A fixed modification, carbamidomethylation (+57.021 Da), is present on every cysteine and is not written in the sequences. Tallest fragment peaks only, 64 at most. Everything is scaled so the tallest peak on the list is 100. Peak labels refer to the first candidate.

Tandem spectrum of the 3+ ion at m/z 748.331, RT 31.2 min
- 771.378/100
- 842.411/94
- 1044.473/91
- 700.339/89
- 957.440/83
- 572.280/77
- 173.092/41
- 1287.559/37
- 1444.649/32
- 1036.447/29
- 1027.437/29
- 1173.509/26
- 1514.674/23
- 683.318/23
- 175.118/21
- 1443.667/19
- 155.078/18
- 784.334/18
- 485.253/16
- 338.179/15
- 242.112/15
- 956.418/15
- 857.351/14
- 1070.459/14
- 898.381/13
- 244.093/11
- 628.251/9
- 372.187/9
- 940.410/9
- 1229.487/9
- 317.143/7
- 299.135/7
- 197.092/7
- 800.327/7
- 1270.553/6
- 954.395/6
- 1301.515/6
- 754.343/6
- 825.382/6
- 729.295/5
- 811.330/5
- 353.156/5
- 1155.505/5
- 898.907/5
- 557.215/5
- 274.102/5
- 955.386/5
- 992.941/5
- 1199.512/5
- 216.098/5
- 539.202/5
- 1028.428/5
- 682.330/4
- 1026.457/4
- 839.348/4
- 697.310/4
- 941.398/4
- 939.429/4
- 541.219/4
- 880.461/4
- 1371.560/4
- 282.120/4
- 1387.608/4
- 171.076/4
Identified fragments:
y1+	175.118
y2+	338.179
y3+	485.253
y4+	572.280
y5+	700.339
y6+	771.378
y7+	842.411
y8+	957.440
y9+	1044.473
y10+	1173.509
y11+	1287.559
y13+	1443.667
y14+	1514.674
b2+	173.092
b4+	317.143
b8+	729.295
b9+	800.327
b10+	857.351
b11+	956.418
b12+	1070.459
b13+	1199.512
y5-H2O+	682.330
y5-NH3+	683.318
y6-NH3+	754.343
y7-NH3+	825.382
y8-H2O+	939.429
y8-NH3+	940.410
y9-H2O+	1026.457
y9-NH3+	1027.437
y10-H2O+	1155.505
y11-NH3+	1270.553
b3-H2O+	242.112
b4-H2O+	299.135
b10-H2O+	839.348
int(QS)	216.098
int(NE)	244.093
int(SDA)	274.102
int(GSH)	282.120
int(GSHA)	353.156
Best candidate: ATSGMGSHAGVNESDAAQSFYR, almost certain, 99%
Modifications: none; Chemical formula: C92H139N29O35S; Calculated monoisotopic mass: 2241.9709 Da; Precursor neutral mass: 2241.971 Da

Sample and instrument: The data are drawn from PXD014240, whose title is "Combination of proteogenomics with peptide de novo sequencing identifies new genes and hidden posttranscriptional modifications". Biological source: Sordaria macrospora. Recorded for this sample: strain: R19027 (wild type); genotype: wild type; genome: PRJNA391581; material: mycelium; time: 7 days; medium: BMM liquid medium; method: trypsin digestion, pH 8. Protease used: trypsin.